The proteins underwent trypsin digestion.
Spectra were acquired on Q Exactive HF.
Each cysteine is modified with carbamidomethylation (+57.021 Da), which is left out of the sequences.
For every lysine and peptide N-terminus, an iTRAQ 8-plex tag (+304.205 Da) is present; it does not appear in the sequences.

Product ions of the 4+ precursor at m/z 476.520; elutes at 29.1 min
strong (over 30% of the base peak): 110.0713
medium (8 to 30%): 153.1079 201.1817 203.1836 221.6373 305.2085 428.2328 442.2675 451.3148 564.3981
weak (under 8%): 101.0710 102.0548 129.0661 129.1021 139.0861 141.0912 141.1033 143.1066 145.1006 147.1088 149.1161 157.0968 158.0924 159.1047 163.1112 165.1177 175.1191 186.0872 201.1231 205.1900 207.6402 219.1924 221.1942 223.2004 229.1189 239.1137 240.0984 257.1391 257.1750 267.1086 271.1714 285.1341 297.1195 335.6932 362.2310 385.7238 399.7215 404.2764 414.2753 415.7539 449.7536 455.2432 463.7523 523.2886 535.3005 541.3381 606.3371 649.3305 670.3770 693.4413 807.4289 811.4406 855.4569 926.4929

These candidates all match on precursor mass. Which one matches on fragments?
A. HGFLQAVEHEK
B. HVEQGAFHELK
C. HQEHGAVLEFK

HVEQGAFHELK (B).

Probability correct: 99%
Matched peaks: 110.0713 = imm(H), 442.2675 = b1, 428.2328 = b5++, 221.6373 = b1++, 451.3148 = y1, 305.2085 = tag ion, 564.3981 = y2, 463.7523 = b6++, 271.1714 = b2++, 399.7215 = b4++, 414.2753 = a1, 102.0548 = imm(E), 926.4929 = b6, 541.3381 = b2, 335.6932 = b3++, 693.4413 = y3, 101.0710 = imm(Q), 415.7539 = y4++, 267.1086 = int HE, 129.0661 = int GA, 239.1137 = int HE-CO, 670.3770 = b3, 201.1231 = int VE-CO, 855.4569 = b5, 285.1341 = int FH, 186.0872 = int QG, 455.2432 = b6-NH3++, 158.0924 = int QG-CO, 229.1189 = int VE, 257.1391 = int FH-CO